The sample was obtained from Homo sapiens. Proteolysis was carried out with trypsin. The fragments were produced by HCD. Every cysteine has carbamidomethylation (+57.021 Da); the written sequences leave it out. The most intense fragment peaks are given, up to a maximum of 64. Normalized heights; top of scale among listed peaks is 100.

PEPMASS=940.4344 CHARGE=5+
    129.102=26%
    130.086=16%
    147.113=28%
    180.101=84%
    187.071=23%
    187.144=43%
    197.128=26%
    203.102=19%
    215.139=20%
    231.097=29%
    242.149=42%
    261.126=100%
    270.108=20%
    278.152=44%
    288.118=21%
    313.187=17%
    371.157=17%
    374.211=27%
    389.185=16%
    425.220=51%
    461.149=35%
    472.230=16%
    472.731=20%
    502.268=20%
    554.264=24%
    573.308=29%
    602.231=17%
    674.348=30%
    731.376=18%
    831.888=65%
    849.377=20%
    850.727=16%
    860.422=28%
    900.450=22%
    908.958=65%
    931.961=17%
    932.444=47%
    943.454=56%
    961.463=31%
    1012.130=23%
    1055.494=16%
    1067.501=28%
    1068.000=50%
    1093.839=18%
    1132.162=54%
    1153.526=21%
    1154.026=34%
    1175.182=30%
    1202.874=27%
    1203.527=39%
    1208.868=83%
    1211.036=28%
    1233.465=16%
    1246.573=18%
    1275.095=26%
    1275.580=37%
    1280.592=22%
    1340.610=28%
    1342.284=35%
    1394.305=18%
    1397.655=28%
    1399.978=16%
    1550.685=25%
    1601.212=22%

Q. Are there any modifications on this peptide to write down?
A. Yes. The peptide carries the following: oxidation on M2.

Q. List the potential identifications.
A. IM(+15.99)LQATGETITEDDIEELMKDGDKNNDGRIDYDEFLEFMK
How sure: 99%
Not ruled out: -

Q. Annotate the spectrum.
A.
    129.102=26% y1-H2O
    130.086=16% y1-NH3
    147.113=28% y1
    180.101=84% ?
    187.071=23% GE internal
    187.144=43% TI-CO internal
    197.128=26% b2-CH4SO
    203.102=19% ET-CO internal
    215.139=20% TI internal
    231.097=29% ET internal
    242.149=42% LQ internal
    261.126=100% b2
    270.108=20% TGE-H2O internal
    278.152=44% y2
    288.118=21% TGE internal
    313.187=17% LQA internal
    371.157=17% ?
    374.211=27% b3
    389.185=16% M(+15.99)LQ internal
    425.220=51% y3
    461.149=35% TEDD internal
    472.230=16% y7(2+)
    472.731=20% ?
    502.268=20% b4
    554.264=24% y4
    573.308=29% b5
    602.231=17% ?
    674.348=30% b6
    731.376=18% b7
    831.888=65% y13(2+)
    849.377=20% ?
    850.727=16% ?
    860.422=28% b8
    900.450=22% ?
    908.958=65% ?
    931.961=17% ?
    932.444=47% ?
    943.454=56% y7
    961.463=31% b9
    1012.130=23% ?
    1055.494=16% y26(3+)
    1067.501=28% y17(2+)
    1068.000=50% y17(2+) isotope
    1093.839=18% y27(3+)
    1132.162=54% y28(3+)
    1153.526=21% y19(2+)
    1154.026=34% y19(2+) isotope
    1175.182=30% y29(3+)
    1202.874=27% ?
    1203.527=39% y9-H2O
    1208.868=83% y30(3+)
    1211.036=28% y20(2+)
    1233.465=16% ?
    1246.573=18% y31(3+)
    1275.095=26% y21(2+)
    1275.580=37% ?
    1280.592=22% ?
    1340.610=28% y22(2+)
    1342.284=35% y34(3+)
    1394.305=18% ?
    1397.655=28% ?
    1399.978=16% ?
    1550.685=25% ?
    1601.212=22% ?

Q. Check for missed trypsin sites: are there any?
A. Total missed: 3 (after K20, K24 and R29).

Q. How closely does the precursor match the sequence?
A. Calculation gives m/z 940.4342, hence an error of +0.2 ppm.

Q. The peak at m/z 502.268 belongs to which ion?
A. Ion: b4. m/z: 502.268. Corresponds to the first 4 residues (IMLQ), charge 1+.